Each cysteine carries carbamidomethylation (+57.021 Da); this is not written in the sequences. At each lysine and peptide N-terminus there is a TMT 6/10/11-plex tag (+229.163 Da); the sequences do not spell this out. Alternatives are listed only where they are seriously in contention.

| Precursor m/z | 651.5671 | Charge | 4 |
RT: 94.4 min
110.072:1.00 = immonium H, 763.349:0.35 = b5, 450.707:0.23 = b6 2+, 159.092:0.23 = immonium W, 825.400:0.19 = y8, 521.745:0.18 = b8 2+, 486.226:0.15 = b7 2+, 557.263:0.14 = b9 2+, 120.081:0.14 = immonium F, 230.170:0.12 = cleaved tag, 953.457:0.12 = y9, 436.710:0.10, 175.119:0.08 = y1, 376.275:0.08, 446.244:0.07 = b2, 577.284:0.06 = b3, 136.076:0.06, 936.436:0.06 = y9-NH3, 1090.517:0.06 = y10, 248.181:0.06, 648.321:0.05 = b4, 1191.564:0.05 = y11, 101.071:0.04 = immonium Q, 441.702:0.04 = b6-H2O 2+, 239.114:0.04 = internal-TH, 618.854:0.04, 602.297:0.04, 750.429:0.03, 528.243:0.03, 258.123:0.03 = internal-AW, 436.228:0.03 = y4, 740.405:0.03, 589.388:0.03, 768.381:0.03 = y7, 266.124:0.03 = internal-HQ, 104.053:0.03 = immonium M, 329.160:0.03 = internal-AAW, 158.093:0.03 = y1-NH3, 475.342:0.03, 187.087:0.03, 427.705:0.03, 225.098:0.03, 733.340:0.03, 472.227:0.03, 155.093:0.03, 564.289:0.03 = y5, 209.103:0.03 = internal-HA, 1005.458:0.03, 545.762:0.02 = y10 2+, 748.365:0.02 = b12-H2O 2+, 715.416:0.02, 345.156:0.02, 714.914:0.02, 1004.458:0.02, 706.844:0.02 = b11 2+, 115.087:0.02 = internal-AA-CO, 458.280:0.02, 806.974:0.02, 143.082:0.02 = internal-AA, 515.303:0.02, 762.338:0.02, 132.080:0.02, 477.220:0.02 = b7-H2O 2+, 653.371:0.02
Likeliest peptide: SEMADHAAAWLTHQGGFQGGFR (confidence 99%)
Mods: only the fixed ones | Molecular formula: C112[13C]4H168N33[15N]O33S | Mass error: +2.1 ppm | Residues the ladder does not order: S1-E2, W10-L11, G16-F17, G19-F21

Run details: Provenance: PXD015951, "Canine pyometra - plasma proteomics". The sample originates from Canis lupus familiaris. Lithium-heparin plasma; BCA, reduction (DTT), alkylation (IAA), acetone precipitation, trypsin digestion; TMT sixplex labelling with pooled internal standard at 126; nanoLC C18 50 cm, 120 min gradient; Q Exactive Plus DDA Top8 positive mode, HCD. Proteins were digested with trypsin. Instrument | Q Exactive Plus.